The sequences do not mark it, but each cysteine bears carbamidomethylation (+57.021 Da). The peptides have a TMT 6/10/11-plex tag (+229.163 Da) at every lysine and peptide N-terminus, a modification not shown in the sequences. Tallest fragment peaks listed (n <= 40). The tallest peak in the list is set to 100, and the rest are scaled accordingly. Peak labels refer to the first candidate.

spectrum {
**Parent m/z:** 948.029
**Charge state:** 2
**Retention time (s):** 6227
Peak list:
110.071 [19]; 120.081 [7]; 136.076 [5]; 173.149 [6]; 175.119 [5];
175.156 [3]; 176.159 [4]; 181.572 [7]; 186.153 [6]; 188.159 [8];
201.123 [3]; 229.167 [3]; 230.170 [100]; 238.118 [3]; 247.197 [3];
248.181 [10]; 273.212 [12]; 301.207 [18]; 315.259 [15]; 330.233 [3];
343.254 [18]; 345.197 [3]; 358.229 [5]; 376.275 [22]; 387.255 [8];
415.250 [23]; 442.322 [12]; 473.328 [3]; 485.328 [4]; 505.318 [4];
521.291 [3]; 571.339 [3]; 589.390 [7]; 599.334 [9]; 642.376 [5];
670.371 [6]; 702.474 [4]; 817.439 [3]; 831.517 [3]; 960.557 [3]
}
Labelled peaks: 120.081 [imm(F)], 230.170 [cleaved tag], 315.259 [a1], 343.254 [b1], 376.275 [y1], 442.322 [b2], 505.318 [y2], 589.390 [b3], 702.474 [b4], 831.517 [b5], 960.557 [b6]
Proposed peptides: {"IVFLEESSQQEK": "confident, 99%"}
Formula: C79[13C]8H141N17[15N]2O27 | Monoisotopic mass: 1894.0453 Da | Share of listed intensity explained: 50% | Residues the ladder does not order: S7-Q10

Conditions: Source organism: Mus musculus. The study asks how loss of the kinases NDR1 and NDR2 in neurons affects brain proteostasis, endocytosis and autophagy. Hippocampi from five neuron-specific Ndr1/2 double knockout mice and five control littermates at postnatal day 20 were TMT 10-plex labelled and analysed for total proteome and phosphoproteome. Only two runs are deposited: one high-pH fraction of the total proteome acquired with two fragmentation methods. The sample: strain: C57BL/6J background; material: hippocampus; time: postnatal day 20; extract: total proteome (phospho-enrichment flow-through), high-pH reversed-phase fraction; tmt mix: 5 control and 5 Ndr1/2 double knockout hippocampi; fraction: high-pH fraction 4. enzyme=trypsin. Recorded with HCD fragmentation (instrument: Orbitrap Eclipse).